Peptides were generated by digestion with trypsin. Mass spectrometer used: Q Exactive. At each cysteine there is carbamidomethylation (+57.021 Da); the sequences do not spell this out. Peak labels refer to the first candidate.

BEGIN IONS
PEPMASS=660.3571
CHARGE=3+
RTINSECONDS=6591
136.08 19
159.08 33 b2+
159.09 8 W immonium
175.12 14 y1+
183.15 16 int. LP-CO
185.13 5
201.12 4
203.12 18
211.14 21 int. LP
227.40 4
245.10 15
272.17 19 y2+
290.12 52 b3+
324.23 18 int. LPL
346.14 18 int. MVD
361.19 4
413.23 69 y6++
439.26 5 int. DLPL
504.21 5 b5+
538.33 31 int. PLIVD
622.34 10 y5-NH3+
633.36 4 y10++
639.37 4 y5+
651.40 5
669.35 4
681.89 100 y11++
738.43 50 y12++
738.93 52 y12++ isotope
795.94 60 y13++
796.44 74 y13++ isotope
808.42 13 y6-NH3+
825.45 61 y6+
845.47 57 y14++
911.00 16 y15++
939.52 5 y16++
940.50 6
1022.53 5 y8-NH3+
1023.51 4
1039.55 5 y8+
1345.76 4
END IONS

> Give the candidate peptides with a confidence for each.
1. TGMVDLPLIVDWPNRPR (prob. 0.99)